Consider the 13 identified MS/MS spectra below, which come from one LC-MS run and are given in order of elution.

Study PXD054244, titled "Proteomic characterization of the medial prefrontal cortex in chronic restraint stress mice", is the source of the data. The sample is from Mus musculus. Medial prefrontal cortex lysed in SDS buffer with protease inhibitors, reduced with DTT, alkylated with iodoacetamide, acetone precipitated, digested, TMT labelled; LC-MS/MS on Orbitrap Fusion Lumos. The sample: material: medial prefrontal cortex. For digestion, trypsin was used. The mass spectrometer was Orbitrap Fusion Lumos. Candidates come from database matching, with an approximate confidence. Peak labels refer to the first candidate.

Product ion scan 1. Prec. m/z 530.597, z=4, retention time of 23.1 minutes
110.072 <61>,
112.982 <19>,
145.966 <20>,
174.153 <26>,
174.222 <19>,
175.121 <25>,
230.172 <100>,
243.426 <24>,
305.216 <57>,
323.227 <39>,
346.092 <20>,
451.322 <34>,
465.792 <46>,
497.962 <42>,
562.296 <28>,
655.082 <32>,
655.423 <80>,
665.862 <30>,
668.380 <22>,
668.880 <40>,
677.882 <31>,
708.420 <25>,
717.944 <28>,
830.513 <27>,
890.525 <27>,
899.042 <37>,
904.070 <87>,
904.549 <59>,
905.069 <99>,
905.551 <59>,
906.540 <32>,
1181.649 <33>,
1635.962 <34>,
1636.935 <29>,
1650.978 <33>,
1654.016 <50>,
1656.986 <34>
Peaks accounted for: {"y1 +K(tmtpro)": 451.322, "y3 +FG": 655.423, "y5 +LH": 905.551, "y7++ +K(tmtpro)P": 717.944, "H immonium": 110.072, "intact tag": 305.216}
Putative peptide: (tmtpro)-GLIPK(tmtpro)PLHFGK(tmtpro) 90%
Modified residues: a TMTpro tag on the N-terminus, a TMTpro tag on K5 and a TMTpro tag on K11 | Backbone bonds with an ion: 4 of 10

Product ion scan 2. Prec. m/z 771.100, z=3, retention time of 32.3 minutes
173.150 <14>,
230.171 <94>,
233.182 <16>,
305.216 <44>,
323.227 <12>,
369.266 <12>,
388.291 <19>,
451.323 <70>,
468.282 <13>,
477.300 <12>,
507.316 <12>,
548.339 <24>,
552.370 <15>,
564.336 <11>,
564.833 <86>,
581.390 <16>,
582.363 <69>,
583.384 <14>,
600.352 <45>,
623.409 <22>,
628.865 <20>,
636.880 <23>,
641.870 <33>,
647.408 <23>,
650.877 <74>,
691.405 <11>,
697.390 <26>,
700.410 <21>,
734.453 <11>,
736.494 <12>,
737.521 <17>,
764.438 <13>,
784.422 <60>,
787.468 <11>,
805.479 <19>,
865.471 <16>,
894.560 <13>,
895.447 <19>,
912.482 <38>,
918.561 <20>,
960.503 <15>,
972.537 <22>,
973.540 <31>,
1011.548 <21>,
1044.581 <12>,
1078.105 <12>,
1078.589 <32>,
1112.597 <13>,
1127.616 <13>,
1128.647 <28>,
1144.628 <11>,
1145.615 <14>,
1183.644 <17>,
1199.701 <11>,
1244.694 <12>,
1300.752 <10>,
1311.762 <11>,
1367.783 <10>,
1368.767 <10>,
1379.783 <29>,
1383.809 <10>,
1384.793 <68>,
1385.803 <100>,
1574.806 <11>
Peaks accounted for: {"y1 +K(tmtpro)": 451.323, "y2 +M": 582.363, "y3 +D": 697.390, "y4 +S": 784.422, "y5 +Q": 912.482, "y6 +V": 1011.548, "y7 +T": 1112.597, "y8 +A": 1183.644, "b1 +(tmtpro)-K(tmtpro)": 737.521, "b1++": 369.266, "b3++ +FE": 507.316, "b4 +D": 1128.647, "b4++": 564.833, "b5 +A": 1199.701, "b5++": 600.352, "b6 +T": 1300.752, "b6++": 650.877, "b7++ +V": 700.410, "b8++ +Q": 764.438, "b10++ +SD": 865.471, "y5-NH3": 895.447, "b6-H2O++": 641.870, "b7-H2O++": 691.405, "intact tag": 305.216}
Putative peptide: (tmtpro)-K(tmtpro)FEDATVQSDMK(tmtpro) 99%
Modified residues: a TMTpro tag on the N-terminus, a TMTpro tag on K1 and a TMTpro tag on K12 | Backbone bonds with an ion: 10 of 11

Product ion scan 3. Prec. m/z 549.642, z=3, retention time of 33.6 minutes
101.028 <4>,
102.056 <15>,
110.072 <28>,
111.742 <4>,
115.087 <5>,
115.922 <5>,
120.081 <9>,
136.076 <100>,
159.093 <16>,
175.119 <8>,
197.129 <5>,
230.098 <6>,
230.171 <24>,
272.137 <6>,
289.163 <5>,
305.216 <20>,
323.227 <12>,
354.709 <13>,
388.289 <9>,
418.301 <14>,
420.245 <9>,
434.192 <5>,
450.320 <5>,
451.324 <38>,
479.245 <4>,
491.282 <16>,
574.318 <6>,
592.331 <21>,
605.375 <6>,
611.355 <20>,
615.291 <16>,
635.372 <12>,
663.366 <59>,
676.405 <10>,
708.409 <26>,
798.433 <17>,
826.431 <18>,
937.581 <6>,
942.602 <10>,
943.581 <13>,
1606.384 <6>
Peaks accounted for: {"y1 +K(tmtpro)": 451.324, "y2 +C(cam)": 611.355, "y3 +P": 708.409, "y3++": 354.709, "b2 +(tmtpro)-GE": 491.282, "b3 +T": 592.331, "b4 +A": 663.366, "b5 +Y": 826.431, "b3-H2O": 574.318, "a4": 635.372, "a5": 798.433, "E immonium": 102.056, "Y immonium": 136.076, "intact tag": 305.216}
Putative peptide: (tmtpro)-GETAYLPC(cam)K(tmtpro) 99%
Modified residues: a TMTpro tag on the N-terminus, carbamidomethylation on C8 and a TMTpro tag on K9 | Backbone bonds with an ion: 7 of 8

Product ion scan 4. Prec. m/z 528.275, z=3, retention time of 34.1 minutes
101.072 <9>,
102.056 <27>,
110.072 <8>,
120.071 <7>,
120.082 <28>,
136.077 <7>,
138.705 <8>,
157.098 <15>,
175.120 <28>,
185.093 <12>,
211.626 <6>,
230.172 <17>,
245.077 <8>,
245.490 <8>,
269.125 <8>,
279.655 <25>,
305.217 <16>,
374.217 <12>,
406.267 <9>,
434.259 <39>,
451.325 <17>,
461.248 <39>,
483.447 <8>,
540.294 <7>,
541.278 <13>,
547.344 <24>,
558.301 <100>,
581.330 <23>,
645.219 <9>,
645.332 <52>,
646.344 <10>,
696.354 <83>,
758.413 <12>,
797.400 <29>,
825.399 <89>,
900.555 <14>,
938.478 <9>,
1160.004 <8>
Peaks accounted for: {"y1 +R": 175.120, "y3 +AQ": 374.217, "y4 +S": 461.248, "y5 +P": 558.301, "y5++": 279.655, "y6 +S": 645.332, "y7 +L": 758.413, "b1 +(tmtpro)-E": 434.259, "b2 +F": 581.330, "b3 +D": 696.354, "b4 +E": 825.399, "b5 +L": 938.478, "y5-H2O": 540.294, "y5-NH3": 541.278, "a1": 406.267, "a4": 797.400, "internal-SP-CO": 157.098, "internal-SP": 185.093, "internal-DE": 245.077, "Q immonium": 101.072, "E immonium": 102.056, "F immonium": 120.082, "intact tag": 305.217}
Putative peptide: (tmtpro)-EFDELSPSAQR 99%
Modified residues: a TMTpro tag on the N-terminus | Backbone bonds with an ion: 9 of 10

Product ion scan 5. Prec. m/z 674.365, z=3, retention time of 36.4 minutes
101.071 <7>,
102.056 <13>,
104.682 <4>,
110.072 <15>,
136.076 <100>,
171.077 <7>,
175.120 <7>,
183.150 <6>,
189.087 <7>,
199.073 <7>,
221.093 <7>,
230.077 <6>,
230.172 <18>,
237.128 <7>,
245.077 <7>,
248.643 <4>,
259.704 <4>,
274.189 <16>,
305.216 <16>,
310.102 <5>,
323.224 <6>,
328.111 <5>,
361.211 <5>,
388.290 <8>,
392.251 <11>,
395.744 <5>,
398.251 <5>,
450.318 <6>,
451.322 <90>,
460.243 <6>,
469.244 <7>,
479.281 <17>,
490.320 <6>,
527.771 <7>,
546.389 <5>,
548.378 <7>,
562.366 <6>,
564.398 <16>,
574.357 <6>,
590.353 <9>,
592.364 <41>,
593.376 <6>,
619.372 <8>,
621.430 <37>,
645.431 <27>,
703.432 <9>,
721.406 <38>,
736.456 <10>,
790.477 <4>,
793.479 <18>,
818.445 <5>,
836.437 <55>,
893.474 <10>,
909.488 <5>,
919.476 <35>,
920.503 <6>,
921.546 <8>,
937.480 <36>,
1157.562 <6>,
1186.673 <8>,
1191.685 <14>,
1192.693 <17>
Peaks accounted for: {"y1 +K(tmtpro)": 451.322, "y2 +L": 564.398, "y3 +G": 621.430, "y4 +D": 736.456, "y5 +G": 793.479, "y7 +GA": 921.546, "b1 +(tmtpro)-S": 392.251, "b2 +S": 479.281, "b3 +L": 592.364, "b4 +E": 721.406, "b5 +D": 836.437, "b6 +T": 937.480, "b8 +YG": 1157.562, "y2-NH3++": 274.189, "b3-H2O": 574.357, "b6-H2O": 919.476, "a6": 909.488, "internal-YG": 221.093, "internal-GDG": 230.077, "internal-ED": 245.077, "E immonium": 102.056, "Y immonium": 136.076, "intact tag": 305.216}
Putative peptide: (tmtpro)-SSLEDTYGAGDGLK(tmtpro) 99%
Modified residues: a TMTpro tag on the N-terminus and a TMTpro tag on K14 | Backbone bonds with an ion: 13 of 13

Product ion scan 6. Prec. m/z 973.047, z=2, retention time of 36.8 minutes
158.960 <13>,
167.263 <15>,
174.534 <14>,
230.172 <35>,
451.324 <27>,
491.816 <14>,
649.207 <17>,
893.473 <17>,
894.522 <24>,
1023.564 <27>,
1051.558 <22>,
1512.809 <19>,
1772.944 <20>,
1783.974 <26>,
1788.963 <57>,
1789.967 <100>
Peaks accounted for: {"y1 +K(tmtpro)": 451.324, "y5": 894.522, "y6 +E": 1023.564, "b6": 1051.558}
Putative peptide: (tmtpro)-ANRFEEVAWSK(tmtpro) 90%
Modified residues: a TMTpro tag on the N-terminus and a TMTpro tag on K11 | Backbone bonds with an ion: 3 of 10

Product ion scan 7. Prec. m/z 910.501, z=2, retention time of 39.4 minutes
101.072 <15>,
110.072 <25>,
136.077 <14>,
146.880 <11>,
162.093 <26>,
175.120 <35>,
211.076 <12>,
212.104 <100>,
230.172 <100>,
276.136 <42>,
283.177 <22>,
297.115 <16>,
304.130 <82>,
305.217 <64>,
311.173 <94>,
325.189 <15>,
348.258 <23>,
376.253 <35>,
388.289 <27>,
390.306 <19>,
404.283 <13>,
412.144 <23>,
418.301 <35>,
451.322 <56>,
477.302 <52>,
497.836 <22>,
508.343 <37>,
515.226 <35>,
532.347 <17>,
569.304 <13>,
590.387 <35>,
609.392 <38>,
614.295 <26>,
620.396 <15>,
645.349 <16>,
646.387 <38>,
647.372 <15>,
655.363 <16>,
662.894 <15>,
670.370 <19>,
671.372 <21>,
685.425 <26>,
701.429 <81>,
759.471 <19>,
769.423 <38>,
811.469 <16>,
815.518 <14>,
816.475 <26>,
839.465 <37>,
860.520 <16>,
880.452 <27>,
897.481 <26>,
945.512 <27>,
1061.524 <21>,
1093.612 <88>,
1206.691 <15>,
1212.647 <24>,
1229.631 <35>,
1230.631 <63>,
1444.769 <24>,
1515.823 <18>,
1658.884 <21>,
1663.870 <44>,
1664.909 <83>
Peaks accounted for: {"y1 +K(tmtpro)": 451.322, "y3 +SF": 685.425, "y6 +TC(cam)D": 1061.524, "b1 +(tmtpro)-I": 418.301, "b2 +N": 532.347, "b3 +N": 646.387, "b4 +I": 759.471, "b5 +T": 860.520, "a1": 390.306, "intact tag": 305.217}
Putative peptide: (tmtpro)-INNITC(cam)DSFK(tmtpro) 90%
Modified residues: a TMTpro tag on the N-terminus, carbamidomethylation on C6 and a TMTpro tag on K10 | Backbone bonds with an ion: 7 of 9

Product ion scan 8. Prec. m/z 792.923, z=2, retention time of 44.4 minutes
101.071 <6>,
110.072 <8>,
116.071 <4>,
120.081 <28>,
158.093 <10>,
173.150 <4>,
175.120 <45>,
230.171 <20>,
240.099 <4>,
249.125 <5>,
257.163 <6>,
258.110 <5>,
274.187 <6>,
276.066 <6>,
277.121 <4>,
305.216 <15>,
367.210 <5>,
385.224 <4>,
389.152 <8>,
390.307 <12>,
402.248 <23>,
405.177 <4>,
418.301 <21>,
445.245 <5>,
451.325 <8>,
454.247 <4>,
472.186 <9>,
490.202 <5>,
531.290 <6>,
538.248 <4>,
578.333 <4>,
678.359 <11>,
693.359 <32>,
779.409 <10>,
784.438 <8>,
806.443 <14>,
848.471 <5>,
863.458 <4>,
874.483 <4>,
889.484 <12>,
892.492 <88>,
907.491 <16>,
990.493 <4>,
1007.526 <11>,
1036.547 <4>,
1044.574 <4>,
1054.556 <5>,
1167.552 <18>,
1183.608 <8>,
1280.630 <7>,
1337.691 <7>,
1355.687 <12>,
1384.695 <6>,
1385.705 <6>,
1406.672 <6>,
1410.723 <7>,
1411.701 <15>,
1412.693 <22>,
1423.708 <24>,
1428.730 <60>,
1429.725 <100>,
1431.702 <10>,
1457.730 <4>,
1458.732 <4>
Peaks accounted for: {"y1 +R": 175.120, "y2 +V": 274.187, "y3 +Q": 402.248, "y4 +E": 531.290, "y5 +F": 678.359, "y6 +T": 779.409, "y7 +L": 892.492, "y8 +D": 1007.526, "y9 +C(cam)": 1167.552, "b1 +(tmtpro)-L": 418.301, "b2 +C(cam)": 578.333, "b3 +D": 693.359, "b4 +L": 806.443, "b5 +T": 907.491, "b6 +F": 1054.556, "b7 +E": 1183.608, "b9 +QV": 1410.723, "y1-NH3": 158.093, "y2-NH3": 257.163, "y3-NH3": 385.224, "y7-H2O": 874.483, "y8-NH3": 990.493, "b5-H2O": 889.484, "b6-H2O": 1036.547, "a1": 390.307, "internal-EQ-H2O": 240.099, "internal-TF": 249.125, "internal-EQ": 258.110, "internal-C(cam)D": 276.066, "internal-FE": 277.121, "internal-C(cam)DL": 389.152, "internal-FEQ": 405.177, "internal-C(cam)DLT": 490.202, "Q immonium": 101.071, "F immonium": 120.081, "intact tag": 305.216}
Putative peptide: (tmtpro)-LC(cam)DLTFEQVR 99%
Modified residues: a TMTpro tag on the N-terminus and carbamidomethylation on C2 | Backbone bonds with an ion: 9 of 9

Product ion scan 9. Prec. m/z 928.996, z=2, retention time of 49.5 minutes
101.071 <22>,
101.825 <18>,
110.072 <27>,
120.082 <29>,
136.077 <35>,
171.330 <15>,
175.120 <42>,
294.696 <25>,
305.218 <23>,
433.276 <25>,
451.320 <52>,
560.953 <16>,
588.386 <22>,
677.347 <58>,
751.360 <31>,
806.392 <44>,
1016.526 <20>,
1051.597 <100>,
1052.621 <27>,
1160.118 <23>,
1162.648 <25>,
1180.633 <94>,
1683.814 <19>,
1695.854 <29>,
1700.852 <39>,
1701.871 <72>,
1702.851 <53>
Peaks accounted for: {"y1 +R": 175.120, "y9": 1051.597, "y10 +E": 1180.633, "b1 +(tmtpro)-Q": 433.276, "b3 +ED": 677.347, "b4 +E": 806.392, "b6 +PI": 1016.526, "y10-H2O": 1162.648, "Q immonium": 101.071, "F immonium": 120.082, "Y immonium": 136.077, "intact tag": 305.218}
Putative peptide: (tmtpro)-QEDEPIVYLGSFR 90%
Modified residues: a TMTpro tag on the N-terminus | Backbone bonds with an ion: 5 of 12

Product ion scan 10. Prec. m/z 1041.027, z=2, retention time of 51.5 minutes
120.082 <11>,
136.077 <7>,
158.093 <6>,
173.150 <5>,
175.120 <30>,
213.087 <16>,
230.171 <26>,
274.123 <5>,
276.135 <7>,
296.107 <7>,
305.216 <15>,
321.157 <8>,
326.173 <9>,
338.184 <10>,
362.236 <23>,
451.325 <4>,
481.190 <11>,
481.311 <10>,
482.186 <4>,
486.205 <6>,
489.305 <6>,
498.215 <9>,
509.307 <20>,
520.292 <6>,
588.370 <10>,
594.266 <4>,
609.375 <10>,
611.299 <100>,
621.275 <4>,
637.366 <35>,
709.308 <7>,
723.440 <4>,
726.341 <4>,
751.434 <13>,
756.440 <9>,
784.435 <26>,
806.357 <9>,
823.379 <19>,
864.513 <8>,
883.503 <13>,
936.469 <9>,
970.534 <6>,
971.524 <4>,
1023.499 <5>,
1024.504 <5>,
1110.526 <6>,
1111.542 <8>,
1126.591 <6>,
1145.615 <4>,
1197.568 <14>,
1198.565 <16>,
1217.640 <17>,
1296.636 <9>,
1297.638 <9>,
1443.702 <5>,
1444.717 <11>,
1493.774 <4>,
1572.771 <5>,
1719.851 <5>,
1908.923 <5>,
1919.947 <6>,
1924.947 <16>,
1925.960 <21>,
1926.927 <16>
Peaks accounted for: {"y1 +R": 175.120, "y2 +Y": 338.184, "y3 +C(cam)": 498.215, "y4 +I": 611.299, "y6 +PD": 823.379, "y7 +L": 936.469, "y8 +S": 1023.499, "y9 +S": 1110.526, "y10 +S": 1197.568, "y11 +V": 1296.636, "y12 +F": 1443.702, "b1 +(tmtpro)-G": 362.236, "b2 +F": 509.307, "b3 +Q": 637.366, "b4 +F": 784.435, "b5 +V": 883.503, "b6 +S": 970.534, "y1-NH3": 158.093, "y2-NH3": 321.157, "y3-NH3": 481.190, "y5-NH3": 709.308, "y6-NH3": 806.357, "b8-H2O": 1126.591, "a2": 481.311, "a3": 609.375, "a4": 756.440, "internal-PD": 213.087, "internal-IC(cam)": 274.123, "internal-FQ": 276.135, "internal-LPD": 326.173, "internal-PDIC(cam)": 486.205, "F immonium": 120.082, "Y immonium": 136.077, "intact tag": 305.216, "y8 M+1": 1024.504, "y10 M+1": 1198.565, "y11 M+1": 1297.638, "y12 M+1": 1444.717}
Putative peptide: (tmtpro)-GFQFVSSSLPDIC(cam)YR picked at isotope +1 90%
Modified residues: a TMTpro tag on the N-terminus and carbamidomethylation on C13 | Backbone bonds with an ion: 13 of 14

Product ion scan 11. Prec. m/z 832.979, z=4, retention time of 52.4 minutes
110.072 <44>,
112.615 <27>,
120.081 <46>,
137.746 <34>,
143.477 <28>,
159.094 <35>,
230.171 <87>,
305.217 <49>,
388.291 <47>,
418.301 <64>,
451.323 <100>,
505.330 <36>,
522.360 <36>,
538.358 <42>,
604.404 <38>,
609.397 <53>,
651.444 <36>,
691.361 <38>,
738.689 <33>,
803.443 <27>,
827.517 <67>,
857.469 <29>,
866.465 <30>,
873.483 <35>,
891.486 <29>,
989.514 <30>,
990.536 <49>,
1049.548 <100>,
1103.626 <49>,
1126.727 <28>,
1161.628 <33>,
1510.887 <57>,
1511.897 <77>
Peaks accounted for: {"y1 +K(tmtpro)": 451.323, "y2 +A": 522.360, "y3 +S": 609.397, "y10++": 827.517, "b1 +(tmtpro)-I": 418.301, "b2 +S": 505.330, "b3 +V": 604.404, "b8": 1049.548, "W immonium": 159.094, "intact tag": 305.217}
Putative peptide: (tmtpro)-ISVGSDADLVIWDPDSVK(tmtpro)TISAK(tmtpro) 90%
Modified residues: a TMTpro tag on the N-terminus, a TMTpro tag on K18 and a TMTpro tag on K23 | Backbone bonds with an ion: 8 of 22

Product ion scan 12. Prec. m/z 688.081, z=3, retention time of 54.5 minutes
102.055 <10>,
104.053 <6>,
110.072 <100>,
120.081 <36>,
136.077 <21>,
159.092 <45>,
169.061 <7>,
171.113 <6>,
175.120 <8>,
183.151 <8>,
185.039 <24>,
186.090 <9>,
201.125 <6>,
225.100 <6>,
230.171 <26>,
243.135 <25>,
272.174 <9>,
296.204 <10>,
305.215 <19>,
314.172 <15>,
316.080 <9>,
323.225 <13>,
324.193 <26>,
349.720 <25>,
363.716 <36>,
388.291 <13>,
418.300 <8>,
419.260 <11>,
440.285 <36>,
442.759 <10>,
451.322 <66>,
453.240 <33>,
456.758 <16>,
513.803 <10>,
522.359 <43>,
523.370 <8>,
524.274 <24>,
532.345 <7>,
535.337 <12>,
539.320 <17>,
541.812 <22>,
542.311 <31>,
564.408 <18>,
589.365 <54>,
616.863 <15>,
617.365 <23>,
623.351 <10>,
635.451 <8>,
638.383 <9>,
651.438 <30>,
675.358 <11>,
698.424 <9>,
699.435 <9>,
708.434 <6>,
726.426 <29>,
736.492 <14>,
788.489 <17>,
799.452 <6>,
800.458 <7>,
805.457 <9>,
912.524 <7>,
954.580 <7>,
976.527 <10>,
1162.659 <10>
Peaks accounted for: {"y1 +K(tmtpro)": 451.322, "y2 +A": 522.359, "y3 +L": 635.451, "y4 +T": 736.492, "b1 +(tmtpro)-N": 419.260, "b2 +L": 532.345, "b3 +G": 589.365, "b4 +H": 726.426, "b4++": 363.716, "b5++ +W": 456.758, "b7++ +LG": 541.812, "M immonium": 104.053, "H immonium": 110.072, "W immonium": 159.092, "intact tag": 305.215}
Putative peptide: (tmtpro)-NLGHWLGMITLAK(tmtpro) 99%
Modified residues: a TMTpro tag on the N-terminus and a TMTpro tag on K13 | Backbone bonds with an ion: 10 of 12

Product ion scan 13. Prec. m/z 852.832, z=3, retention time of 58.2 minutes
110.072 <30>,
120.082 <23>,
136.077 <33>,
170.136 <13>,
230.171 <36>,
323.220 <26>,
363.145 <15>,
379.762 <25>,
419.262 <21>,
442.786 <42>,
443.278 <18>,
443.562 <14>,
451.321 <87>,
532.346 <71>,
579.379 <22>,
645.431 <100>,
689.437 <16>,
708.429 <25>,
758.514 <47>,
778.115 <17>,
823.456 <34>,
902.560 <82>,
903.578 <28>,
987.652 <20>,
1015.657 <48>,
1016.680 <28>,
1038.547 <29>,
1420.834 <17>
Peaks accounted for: {"y1 +K(tmtpro)": 451.321, "y2 +Q": 579.379, "y3 +E": 708.429, "y4 +D": 823.456, "y6 +SQ": 1038.547, "b1 +(tmtpro)-N": 419.262, "b2 +I": 532.346, "b3 +L": 645.431, "b4 +L": 758.514, "b6 +SG": 902.560, "b7 +L": 1015.657, "Y immonium": 136.077}
Putative peptide: (tmtpro)-NILLSGLLLNYSQDEQK(tmtpro) 90%
Modified residues: a TMTpro tag on the N-terminus and a TMTpro tag on K17 | Backbone bonds with an ion: 11 of 16